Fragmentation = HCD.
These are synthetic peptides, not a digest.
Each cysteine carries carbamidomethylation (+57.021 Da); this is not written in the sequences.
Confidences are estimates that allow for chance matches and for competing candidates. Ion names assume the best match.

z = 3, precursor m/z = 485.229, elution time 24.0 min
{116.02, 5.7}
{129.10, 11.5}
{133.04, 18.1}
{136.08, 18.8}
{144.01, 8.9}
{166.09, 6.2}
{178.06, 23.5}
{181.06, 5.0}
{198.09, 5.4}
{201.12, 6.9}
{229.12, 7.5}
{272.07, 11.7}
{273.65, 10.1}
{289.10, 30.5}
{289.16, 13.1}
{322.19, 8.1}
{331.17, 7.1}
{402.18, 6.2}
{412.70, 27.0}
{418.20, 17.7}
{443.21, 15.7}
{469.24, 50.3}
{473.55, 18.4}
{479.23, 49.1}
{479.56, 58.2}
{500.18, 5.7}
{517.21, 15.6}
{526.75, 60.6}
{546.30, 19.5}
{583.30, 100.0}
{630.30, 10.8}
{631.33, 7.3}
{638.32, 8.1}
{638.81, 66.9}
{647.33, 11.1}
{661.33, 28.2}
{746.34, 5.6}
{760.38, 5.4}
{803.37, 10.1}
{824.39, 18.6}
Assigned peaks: 133.04: a1+, 136.08: immonium Y, 201.12: int(ID-CO), 229.12: int(ID), 272.07: b2-NH3+, 273.65: y4++, 289.10: b2+, 289.16: y2+, 331.17: y5++, 402.18: b3+, 412.70: y6++, 418.20: y3+, 469.24: y7++, 479.23: parent-H2O+++, 479.56: parent-NH3+++, 500.18: b4-NH3+, 517.21: b4+, 526.75: y8++, 546.30: y4+, 583.30: y9++, 630.30: b5+, 638.32: y10-H2O++, 638.81: y10-NH3++, 647.33: y10++, 661.33: y5+, 824.39: y6+
Candidate peptides:
- CQIDIYDKENR (confidence 99%)
Elemental formula: C60H96N18O22S | Theoretical neutral mass: 1452.6667 Da | Cleavages seen: 9 of 10 | Neutral mass: 1452.665 Da | Order taken from the database: N10-R11